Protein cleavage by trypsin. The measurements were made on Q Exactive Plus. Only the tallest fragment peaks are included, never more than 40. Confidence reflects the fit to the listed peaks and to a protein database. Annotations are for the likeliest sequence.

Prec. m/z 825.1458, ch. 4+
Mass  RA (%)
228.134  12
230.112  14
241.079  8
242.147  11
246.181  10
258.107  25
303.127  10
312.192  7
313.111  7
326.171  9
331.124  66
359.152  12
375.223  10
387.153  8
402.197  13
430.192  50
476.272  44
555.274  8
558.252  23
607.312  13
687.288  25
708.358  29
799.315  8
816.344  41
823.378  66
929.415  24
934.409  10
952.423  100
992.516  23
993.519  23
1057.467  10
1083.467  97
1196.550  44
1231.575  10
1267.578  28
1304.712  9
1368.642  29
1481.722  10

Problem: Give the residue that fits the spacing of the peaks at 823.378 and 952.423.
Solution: The gap amounts to 129.045; the matching residue is glutamate (E) at residue mass 129.043.

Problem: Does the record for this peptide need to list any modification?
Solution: Modifications to report: none.

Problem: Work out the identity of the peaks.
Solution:
* 246.181 = y2
* 375.223 = y3
* 476.272 = y4
* 607.312 = y5
* 708.358 = y6
* 823.378 = y7
* 952.423 = y8
* 1083.467 = y9
* 1196.550 = y10
* 1267.578 = y11
* 1368.642 = y12
* 1481.722 = y13
* 331.124 = b3
* 430.192 = b4
* 558.252 = b5
* 687.288 = b6
* 816.344 = b7
* 929.415 = b8
* 1057.467 = b9
* 934.409 = y8-H2O
* 313.111 = b3-H2O
* 799.315 = b7-NH3
* 303.127 = a3
* 402.197 = a4
* 228.134 = internal QV
* 230.112 = internal TQ
* 242.147 = internal LQ
* 258.107 = internal QE
* 359.152 = internal TQE
* 387.153 = internal QEE

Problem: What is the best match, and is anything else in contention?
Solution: SDQVQEELQSSQVTQELTALMEDTMTEVK (good, 90%)

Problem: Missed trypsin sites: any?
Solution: It has none.

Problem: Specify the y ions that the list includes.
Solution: y2, y3, y4, y5, y6, y7, y8, y9, y10, y11, y12 and y13.

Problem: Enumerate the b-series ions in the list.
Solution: b3, b4, b5, b6, b7, b8 and b9.

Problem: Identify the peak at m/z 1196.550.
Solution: m/z 1196.550 is labelled y10, which refers to the last 10 residues (LMEDTMTEVK), charge 1+.